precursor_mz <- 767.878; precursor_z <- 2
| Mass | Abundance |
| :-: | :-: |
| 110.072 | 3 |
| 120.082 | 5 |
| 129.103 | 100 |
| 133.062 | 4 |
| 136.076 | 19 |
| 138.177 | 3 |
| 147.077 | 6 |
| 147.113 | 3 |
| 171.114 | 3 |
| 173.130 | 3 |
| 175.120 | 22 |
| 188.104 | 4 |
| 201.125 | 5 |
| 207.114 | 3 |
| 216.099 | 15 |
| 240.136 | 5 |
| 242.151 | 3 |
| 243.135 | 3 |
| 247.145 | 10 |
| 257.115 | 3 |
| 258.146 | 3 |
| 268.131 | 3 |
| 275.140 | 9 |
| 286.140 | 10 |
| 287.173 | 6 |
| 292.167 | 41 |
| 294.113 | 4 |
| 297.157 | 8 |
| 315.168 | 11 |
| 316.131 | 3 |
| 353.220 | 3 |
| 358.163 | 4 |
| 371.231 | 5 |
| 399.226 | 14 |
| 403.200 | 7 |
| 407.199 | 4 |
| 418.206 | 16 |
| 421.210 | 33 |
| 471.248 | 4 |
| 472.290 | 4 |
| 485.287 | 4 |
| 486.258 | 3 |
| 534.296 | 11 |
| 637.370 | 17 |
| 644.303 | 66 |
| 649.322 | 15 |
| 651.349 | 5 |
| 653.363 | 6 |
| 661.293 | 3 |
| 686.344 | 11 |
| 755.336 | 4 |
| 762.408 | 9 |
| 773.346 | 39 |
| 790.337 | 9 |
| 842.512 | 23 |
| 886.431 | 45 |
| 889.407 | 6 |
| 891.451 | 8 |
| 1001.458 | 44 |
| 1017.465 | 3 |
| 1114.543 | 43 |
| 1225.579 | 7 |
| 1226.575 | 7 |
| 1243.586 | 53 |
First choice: YKELDIEPEGGER - 0.99
Modified residues: none | Calculated monoisotopic mass: 1533.7311 Da | Matched intensity: 63% | Backbone bonds with an ion: 9 of 12 | Protein's organism: Homo sapiens
Interpreted peaks:
* 136.08 = imm Y
* 175.12 = y1
* 240.14 = KE-H2O internal
* 243.14 = EL internal
* 258.15 = KE internal
* 275.14 = b2-NH3
* 292.17 = b2
* 353.22 = KEL-H2O internal
* 358.16 = ELD internal
* 371.23 = KEL internal
* 403.20 = b3-H2O
* 418.21 = y4
* 421.21 = b3
* 471.25 = ELDI internal
* 486.26 = KELD internal
* 534.30 = b4
* 644.30 = y6
* 649.32 = b5
* 686.34 = y12^2
* 755.34 = y7-H2O
* 762.41 = b6
* 773.35 = y7
* 886.43 = y8
* 891.45 = b7
* 1001.46 = y9
* 1114.54 = y10
* 1225.58 = y11-H2O
* 1226.58 = y11-H2O iso1
* 1243.59 = y11

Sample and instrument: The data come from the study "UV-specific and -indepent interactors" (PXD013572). In terms of species, the sample is from Homo sapiens. Chromatin-enriched fractions, benzonase-solubilised, GFP-Trap pull-down 1 h after UV-C (20 J/m2) or mock; on-bead trypsin digestion, C18 StageTip desalting; EASY-nLC 1000 C18 nanoLC, Q Exactive positive-mode top-7 DDA, label-free quantification in MaxQuant. Conditions of this sample: strain: U2OS Flp-In/T-REx; material: cells, chromatin-enriched fraction; treatment: UV-C irradiation; dose: 20 J/m2; time: 1 h after UV; medium: DMEM with 10% fetal bovine serum. The protein sample was treated with trypsin for digestion. The fragmentation method was HCD, and the measurements were made on Q Exactive.